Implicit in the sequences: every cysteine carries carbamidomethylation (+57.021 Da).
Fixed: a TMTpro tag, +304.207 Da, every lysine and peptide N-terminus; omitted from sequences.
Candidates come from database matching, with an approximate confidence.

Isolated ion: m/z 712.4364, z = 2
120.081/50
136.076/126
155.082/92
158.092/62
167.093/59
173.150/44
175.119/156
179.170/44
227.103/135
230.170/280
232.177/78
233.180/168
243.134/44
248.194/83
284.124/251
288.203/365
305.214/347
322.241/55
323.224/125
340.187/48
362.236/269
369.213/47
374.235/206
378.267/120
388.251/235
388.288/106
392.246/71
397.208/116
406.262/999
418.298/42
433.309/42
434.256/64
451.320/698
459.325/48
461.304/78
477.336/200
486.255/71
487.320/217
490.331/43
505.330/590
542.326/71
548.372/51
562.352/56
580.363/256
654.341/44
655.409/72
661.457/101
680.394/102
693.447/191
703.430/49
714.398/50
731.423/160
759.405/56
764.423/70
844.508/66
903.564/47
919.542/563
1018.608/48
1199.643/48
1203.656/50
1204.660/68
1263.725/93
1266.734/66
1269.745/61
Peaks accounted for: 451.320 y1 | 580.363 y2 | 693.447 y3 | 919.542 y5 | 1018.608 y6 | 406.262 b1 | 505.330 b2 | 731.423 b4 | 844.508 b5 | 433.309 y1-H2O | 562.352 y2-H2O | 487.320 b2-H2O | 378.267 a1 | 477.336 a2 | 703.430 prec-H2O^2 | 227.103 int(PE) | 243.134 int(EI) | 340.187 int(PEI) | 305.214 tag ion
Match: TVPEIEK
P(correct): 0.95
Other candidates: none
Error: +0.2 ppm | Protein: DNA 5'-3' helicase (Ercc2, A0A8I6AH26) | Protein's organism: Rattus norvegicus

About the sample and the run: Species sampled: Rattus norvegicus. Sample conditions: material: whole brain. The enzyme used for digestion was trypsin. Fragmentation was carried out by HCD, with Orbitrap Fusion as the instrument.